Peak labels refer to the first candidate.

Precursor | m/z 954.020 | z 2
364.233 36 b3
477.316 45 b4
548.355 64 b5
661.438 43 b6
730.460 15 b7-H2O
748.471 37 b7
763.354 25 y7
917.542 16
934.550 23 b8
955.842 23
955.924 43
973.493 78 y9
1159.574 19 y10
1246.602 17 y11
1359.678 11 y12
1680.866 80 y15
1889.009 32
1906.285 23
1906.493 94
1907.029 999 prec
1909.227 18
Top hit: LLHIALSWPITSANNEK
Reliability: confident
Mods: none
Calculated monoisotopic mass: 1906.0312 Da
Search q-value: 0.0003
Protein: Zinc finger, MYM domain containing 1 (Zmym1, Q3TJB1)

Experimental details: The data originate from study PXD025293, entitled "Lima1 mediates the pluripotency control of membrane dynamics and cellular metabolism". Organism(s): Mus musculus. Conditions of this sample: treatment: proximity-dependent biotinylation of Lima1 interactors; extract: anti-biotin antibody enrichment of biotinylated peptides. The digesting enzyme was trypsin. The data come from timsTOF Pro. The peak lists were processed by MaxQuant, which moves fragments of known charge to their 1+ m/z.